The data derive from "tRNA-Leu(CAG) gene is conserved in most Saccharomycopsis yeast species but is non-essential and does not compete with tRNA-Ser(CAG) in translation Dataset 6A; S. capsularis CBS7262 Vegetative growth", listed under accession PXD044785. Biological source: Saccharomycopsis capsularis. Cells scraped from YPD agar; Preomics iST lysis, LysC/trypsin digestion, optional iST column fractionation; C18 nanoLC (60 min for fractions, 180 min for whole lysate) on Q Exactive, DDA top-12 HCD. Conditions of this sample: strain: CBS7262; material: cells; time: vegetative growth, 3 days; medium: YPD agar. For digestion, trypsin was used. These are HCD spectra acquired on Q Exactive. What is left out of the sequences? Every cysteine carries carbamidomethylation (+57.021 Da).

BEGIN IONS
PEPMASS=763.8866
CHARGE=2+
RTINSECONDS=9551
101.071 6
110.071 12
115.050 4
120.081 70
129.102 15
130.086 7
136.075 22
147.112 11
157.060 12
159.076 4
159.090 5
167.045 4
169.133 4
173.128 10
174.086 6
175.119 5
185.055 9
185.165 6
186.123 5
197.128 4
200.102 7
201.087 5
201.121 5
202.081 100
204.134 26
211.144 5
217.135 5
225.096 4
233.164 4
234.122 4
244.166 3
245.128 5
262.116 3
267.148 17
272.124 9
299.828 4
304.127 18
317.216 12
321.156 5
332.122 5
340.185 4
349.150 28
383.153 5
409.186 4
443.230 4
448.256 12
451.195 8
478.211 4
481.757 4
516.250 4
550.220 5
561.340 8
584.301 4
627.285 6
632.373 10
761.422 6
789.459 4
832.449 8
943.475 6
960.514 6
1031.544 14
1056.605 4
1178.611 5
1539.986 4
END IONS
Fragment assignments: 147.112 y1; 204.134 y2; 317.216 y3; 448.256 y4; 561.340 y5; 632.373 y6; 761.422 y7; 832.449 y8; 960.514 y9; 1031.544 y10; 1178.611 y11; 202.081 b2; 349.150 b3; 129.102 y1-H2O; 130.086 y1-NH3; 186.123 y2-H2O; 943.475 y9-NH3; 185.055 b2-NH3; 332.122 b3-NH3; 478.211 b4-H2O; 550.220 b5-NH3; 174.086 a2; 321.156 a3; 200.102 AQ internal; 201.087 AE internal; 217.135 LM-CO internal; 234.122 NF-CO internal; 245.128 LM internal; 262.116 NF internal; 272.124 AEA internal; 409.186 NFF internal; 101.071 Q immonium; 120.081 F immonium
Top hit: SNFFAQAEALMLGK 0.99
Modifications: none | Chemical formula: C69H107N17O20S | Monoisotopic mass: 1525.7599 Da | Mass error: -0.8 ppm | Intensity explained: 68% | Bonds covered: 12 of 13 | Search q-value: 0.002 | Precursor neutral mass: 1525.759 Da | Peptide ends: one end was not made by the enzyme | Residues whose order the peaks leave open: S1-N2